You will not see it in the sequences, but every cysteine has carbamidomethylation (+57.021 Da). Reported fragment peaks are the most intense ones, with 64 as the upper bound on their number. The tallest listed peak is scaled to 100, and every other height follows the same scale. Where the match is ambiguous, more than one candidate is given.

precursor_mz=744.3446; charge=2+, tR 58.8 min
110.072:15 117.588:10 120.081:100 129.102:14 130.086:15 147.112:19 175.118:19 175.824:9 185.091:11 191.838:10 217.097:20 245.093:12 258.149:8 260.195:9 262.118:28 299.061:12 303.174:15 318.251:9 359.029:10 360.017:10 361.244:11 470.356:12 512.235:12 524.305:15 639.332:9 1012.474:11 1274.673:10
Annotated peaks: 147.112 (y1), 260.195 (y2), 361.244 (y3), 524.305 (y4), 639.332 (y5), 262.118 (b2), 129.102 (y1-H2O), 130.086 (y1-NH3), 245.093 (b2-NH3), 120.081 (imm F)
Shortlist:
- FNTEDEIDYTIK 0.99
Error: -5.4 ppm | Matched intensity: 54% | Bonds covered: 6 of 11 | Species: Nitrospira moscoviensis | Neutral mass: 1486.675 Da | Stretches of unproven order: F1-N2, T3-I7

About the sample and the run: The sample comes from Nitrospira moscoviensis. Conditions of this sample: run type: fraction series; strain: M-1; genome: NZ_CP011801.1; material: cells; medium: NOB mineral salts medium with nitrite; setting: membrane bioreactor, steady state; extract: soluble protein fraction, high pH reversed-phase fractionated; fraction: high pH fraction 8. enzyme=trypsin. The instrument used was Q Exactive.